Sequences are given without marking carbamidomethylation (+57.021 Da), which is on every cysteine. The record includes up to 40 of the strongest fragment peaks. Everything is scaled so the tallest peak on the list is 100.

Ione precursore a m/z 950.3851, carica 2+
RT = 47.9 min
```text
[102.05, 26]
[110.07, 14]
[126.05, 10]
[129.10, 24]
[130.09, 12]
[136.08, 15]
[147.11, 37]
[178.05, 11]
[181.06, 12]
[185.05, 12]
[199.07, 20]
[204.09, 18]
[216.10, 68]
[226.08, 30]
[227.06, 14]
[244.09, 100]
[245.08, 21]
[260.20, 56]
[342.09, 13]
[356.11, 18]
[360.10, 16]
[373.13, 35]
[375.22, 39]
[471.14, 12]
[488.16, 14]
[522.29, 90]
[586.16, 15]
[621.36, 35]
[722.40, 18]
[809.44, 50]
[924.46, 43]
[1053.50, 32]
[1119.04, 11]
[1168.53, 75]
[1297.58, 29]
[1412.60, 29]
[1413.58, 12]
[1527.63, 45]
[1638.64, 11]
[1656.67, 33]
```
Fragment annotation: 102.05: E immonium, 129.10: y1-H2O, 130.09: y1-NH3, 147.11: y1, 216.10: a2, 226.08: b2-H2O, 227.06: b2-NH3, 244.09: b2, 245.08: internal ED, 260.20: y2, 342.09: internal EDD-H2O, 356.11: b3-NH3, 360.10: internal EDD, 373.13: b3, 375.22: y3, 471.14: b4-NH3, 488.16: b4, 522.29: y4, 586.16: b5-NH3, 621.36: y5, 722.40: y6, 809.44: y7, 924.46: y8, 1053.50: y9, 1168.53: y10, 1297.58: y11, 1412.60: y12, 1527.63: y13, 1656.67: y14
Assignment: NEEDDEDEDSTVFDIK
Estimated confidence: 0.99
Alternative assignments: -
PTMs: none | Chemical formula: C77H114N18O38 | Calculated monoisotopic mass: 1898.7541 Da | Cleavages seen: 14 of 15 | Precursor neutral mass: 1898.756 Da | Residues whose order the peaks leave open: N1-E2

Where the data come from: The study's record names Homo sapiens and Mus musculus. Proteolytic digestion was not part of the sample preparation. The instrument was Q Exactive.